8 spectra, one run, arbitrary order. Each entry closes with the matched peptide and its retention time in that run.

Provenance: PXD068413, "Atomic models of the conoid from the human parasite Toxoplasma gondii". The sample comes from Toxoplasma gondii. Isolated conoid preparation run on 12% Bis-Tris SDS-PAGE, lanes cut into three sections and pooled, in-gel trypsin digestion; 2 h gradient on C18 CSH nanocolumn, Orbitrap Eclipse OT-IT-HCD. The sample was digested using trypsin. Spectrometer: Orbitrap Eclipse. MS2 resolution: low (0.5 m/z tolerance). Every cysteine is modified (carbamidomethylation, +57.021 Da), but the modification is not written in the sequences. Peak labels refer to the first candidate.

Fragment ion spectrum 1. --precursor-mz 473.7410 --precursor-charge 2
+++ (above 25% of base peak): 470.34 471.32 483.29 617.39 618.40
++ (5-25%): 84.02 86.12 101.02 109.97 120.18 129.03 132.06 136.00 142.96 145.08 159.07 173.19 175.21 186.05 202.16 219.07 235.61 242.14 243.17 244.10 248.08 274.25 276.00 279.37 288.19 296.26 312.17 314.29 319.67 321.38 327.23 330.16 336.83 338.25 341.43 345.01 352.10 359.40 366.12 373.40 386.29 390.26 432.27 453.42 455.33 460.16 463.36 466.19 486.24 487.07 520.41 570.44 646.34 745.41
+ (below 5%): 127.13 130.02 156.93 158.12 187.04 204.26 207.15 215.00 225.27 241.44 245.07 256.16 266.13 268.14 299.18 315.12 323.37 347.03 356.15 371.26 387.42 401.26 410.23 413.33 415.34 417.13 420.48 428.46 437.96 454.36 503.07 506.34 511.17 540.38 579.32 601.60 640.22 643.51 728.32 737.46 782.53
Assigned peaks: 175.21 -> y1, 470.34 -> y4, 235.61 -> y4 2+, 617.39 -> y5, 745.41 -> y6, 145.08 -> b2, 202.16 -> b3, 330.16 -> b4, 158.12 -> y1-NH3, 127.13 -> b2-H2O, 312.17 -> b4-H2O, 373.40 -> y3 or y6 2+, 120.18 -> imm. F, 471.32 -> y4 13C
Call: SGGQFPPTR [high]
Elution time: 17.6 minutes

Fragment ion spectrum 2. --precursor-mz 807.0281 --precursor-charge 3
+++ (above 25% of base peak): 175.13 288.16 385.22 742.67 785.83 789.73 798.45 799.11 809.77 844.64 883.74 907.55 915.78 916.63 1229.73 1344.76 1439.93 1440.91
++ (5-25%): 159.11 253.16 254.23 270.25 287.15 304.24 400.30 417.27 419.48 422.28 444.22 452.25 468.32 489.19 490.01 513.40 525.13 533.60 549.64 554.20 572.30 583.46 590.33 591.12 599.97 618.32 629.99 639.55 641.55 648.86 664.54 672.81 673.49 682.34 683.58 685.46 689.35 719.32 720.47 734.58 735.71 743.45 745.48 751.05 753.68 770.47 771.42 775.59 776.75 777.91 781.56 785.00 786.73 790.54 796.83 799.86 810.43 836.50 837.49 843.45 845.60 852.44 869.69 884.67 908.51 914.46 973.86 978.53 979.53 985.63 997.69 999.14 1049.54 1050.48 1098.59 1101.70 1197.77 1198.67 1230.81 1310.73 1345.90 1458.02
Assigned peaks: 175.13 -> y1, 489.19 -> y4, 618.32 -> y5, 689.35 -> y6, 836.50 -> y7, 907.55 -> y8, 978.53 -> y9, 1049.54 -> y10, 639.55 -> y12 2+, 915.78 -> y17 2+, 159.11 -> b2, 288.16 -> b3, 590.33 -> b6, 444.22 -> b5-H2O, 985.63 -> b20-H2O 2+, 908.51 -> y8 13C, 1050.48 -> y10 13C
Call: SAESSQPPQETEVAAAM[Oxidation]AEGEQR [high]
Elution time: 39.5 minutes

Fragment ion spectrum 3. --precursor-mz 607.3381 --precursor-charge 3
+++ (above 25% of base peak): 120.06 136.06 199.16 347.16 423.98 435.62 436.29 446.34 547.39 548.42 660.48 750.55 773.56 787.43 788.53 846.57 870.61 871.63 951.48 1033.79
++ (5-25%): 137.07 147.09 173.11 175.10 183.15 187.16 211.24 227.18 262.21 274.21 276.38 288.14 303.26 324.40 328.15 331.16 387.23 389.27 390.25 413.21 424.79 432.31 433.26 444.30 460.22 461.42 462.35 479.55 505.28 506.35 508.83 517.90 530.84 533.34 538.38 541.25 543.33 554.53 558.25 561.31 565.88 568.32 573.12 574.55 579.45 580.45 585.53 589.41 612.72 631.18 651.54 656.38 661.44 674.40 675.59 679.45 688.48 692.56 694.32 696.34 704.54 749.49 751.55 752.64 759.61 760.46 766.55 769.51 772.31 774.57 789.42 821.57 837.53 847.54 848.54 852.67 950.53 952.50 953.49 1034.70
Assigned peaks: 175.10 -> y1, 347.16 -> y3, 446.34 -> y4, 547.39 -> y5, 660.48 -> y6, 773.56 -> y7, 870.61 -> y8, 435.62 -> y8 2+, 1033.79 -> y9, 227.18 -> b2, 787.43 -> b7, 950.53 -> b8, 589.41 -> a5, 136.06 -> imm. Y, 548.42 -> y5 13C, 661.44 -> y6 13C, 774.57 -> y7 13C, 871.63 -> y8 13C, 1034.70 -> y9 13C
Call: LLTECAVYPLLTVATR [high]
Elution time: 90.2 minutes

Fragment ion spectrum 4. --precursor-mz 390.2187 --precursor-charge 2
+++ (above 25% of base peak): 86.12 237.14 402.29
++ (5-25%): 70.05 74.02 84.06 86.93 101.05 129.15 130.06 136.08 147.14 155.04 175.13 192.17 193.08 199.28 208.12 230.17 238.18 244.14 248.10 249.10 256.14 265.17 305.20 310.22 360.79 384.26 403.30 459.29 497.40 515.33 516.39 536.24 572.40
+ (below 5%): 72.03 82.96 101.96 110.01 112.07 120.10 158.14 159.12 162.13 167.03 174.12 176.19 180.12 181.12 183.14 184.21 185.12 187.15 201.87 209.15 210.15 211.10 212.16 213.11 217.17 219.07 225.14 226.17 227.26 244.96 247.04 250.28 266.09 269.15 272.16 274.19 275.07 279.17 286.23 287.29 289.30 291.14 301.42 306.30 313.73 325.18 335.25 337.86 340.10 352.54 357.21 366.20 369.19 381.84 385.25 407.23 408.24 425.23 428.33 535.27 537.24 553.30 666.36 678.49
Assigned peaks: 147.14 -> y1, 248.10 -> y2, 305.20 -> y3, 402.29 -> y4, 515.33 -> y5, 678.49 -> y6, 265.17 -> b2, 129.15 -> y1-H2O, 230.17 -> y2-H2O, 384.26 -> y4-H2O, 74.02 -> a1, 237.14 -> a2, 70.05 -> imm. P, 86.12 -> imm. L/I, 136.08 -> imm. Y, 403.30 -> y4 13C, 516.39 -> y5 13C
Call: TYIPGTK [high]
Elution time: 18.4 minutes

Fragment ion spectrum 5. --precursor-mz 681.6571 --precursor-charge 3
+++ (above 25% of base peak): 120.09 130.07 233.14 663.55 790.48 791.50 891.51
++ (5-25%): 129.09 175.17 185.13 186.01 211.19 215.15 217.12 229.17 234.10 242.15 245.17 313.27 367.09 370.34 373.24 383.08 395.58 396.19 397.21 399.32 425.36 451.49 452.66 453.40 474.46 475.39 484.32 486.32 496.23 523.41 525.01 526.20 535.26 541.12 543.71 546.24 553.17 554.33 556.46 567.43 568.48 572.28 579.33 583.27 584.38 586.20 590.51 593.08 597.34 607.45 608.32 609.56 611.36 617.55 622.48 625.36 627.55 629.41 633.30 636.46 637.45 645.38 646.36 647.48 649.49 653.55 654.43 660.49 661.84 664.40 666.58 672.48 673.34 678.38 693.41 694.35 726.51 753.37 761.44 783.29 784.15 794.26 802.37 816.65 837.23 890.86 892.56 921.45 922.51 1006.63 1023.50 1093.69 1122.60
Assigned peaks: 175.17 -> y1, 475.39 -> y4, 546.24 -> y5, 693.41 -> y6, 790.48 -> y7, 921.45 -> y8, 753.37 -> y13 2+, 625.36 -> b7, 1023.50 -> b10, 1122.60 -> b11, 627.55 -> b12 2+, 215.15 -> y2-NH3, 120.09 -> imm. F, 791.50 -> y7 13C
Call: QGPSPASPWDVMPFAWGGR [high]
Elution time: 100.5 minutes

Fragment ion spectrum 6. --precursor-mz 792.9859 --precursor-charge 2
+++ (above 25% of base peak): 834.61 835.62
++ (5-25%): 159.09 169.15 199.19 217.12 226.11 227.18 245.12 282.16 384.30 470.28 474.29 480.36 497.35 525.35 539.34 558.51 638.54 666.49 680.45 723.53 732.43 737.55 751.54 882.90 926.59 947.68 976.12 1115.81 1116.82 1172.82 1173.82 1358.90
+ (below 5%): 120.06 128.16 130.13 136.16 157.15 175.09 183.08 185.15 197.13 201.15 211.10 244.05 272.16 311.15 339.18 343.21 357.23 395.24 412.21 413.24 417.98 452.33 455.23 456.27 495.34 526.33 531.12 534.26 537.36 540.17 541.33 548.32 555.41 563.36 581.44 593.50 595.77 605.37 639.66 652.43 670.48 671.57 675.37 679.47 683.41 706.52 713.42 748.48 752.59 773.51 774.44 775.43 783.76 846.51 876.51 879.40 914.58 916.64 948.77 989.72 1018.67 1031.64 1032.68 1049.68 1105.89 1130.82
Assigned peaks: 272.16 -> y2, 343.21 -> y3, 666.49 -> y6, 737.55 -> y7, 834.61 -> y8, 947.68 -> y9, 1018.67 -> y10, 1115.81 -> y11, 1172.82 -> y12, 1358.90 -> y13, 227.18 -> b2, 470.28 -> b4, 638.54 -> b6, 751.54 -> b7, 157.15 -> y1-H2O, 395.24 -> b3-H2O, 452.33 -> b4-H2O, 199.19 -> a2, 539.34 -> a5, 723.53 -> a7, 159.09 -> imm. W, 639.66 -> b6 13C, 752.59 -> b7 13C, 835.62 -> y8 13C, 948.77 -> y9 13C, 1116.82 -> y11 13C, 1173.82 -> y12 13C
Call: LLWGPALPAPLLAPR [high]
Elution time: 101.8 minutes

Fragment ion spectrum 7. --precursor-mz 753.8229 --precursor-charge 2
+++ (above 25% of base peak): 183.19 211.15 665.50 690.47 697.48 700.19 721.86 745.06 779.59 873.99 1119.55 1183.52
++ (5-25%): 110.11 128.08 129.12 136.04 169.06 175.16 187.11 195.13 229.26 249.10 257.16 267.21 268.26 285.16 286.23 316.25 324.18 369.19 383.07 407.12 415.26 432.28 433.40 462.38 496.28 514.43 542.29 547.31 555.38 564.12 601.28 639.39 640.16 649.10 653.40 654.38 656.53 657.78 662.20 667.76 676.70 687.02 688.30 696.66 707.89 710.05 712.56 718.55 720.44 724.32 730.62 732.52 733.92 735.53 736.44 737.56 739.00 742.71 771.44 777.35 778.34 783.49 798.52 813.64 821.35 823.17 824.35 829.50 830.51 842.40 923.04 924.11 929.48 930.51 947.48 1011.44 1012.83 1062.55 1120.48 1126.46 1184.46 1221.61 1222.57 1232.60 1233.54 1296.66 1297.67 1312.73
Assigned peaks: 175.16 -> y1, 432.28 -> y4, 547.31 -> y5, 662.20 -> y6, 777.35 -> y7, 1011.44 -> y9, 1126.46 -> y10, 1183.52 -> y11, 1296.66 -> y12, 697.48 -> y13 2+, 211.15 -> b2, 324.18 -> b3, 496.28 -> b5, 229.26 -> y2-NH3, 415.26 -> y4-NH3, 183.19 -> a2, 555.38 -> a6, 745.06 -> p-H2O 2+, 433.40 -> y4 13C, 778.34 -> y7 13C, 1184.46 -> y11 13C, 1297.67 -> y12 13C
Call: LPLGDSM[Oxidation]DDDEGAR [high]
Elution time: 30.6 minutes

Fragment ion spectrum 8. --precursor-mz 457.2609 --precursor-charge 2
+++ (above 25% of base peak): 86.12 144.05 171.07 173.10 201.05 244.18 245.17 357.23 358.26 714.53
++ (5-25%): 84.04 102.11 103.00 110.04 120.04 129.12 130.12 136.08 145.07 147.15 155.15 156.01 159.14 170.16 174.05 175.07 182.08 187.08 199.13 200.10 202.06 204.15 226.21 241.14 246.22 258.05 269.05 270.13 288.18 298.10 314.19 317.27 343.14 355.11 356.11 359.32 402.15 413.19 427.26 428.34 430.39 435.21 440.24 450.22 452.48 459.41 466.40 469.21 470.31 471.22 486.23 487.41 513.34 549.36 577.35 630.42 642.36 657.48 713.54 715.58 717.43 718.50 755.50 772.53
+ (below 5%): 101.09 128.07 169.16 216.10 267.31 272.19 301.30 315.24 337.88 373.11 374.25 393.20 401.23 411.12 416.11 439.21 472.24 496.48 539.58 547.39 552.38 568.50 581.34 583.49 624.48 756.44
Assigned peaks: 147.15 -> y1, 244.18 -> y2, 357.23 -> y3, 470.31 -> y4, 201.05 -> b2, 258.05 -> b3, 129.12 -> y1-H2O, 226.21 -> y2-H2O, 173.10 -> a2, 86.12 -> imm. L/I, 159.14 -> imm. W
Call: AEGWLLPK [high]
Elution time: 53.9 minutes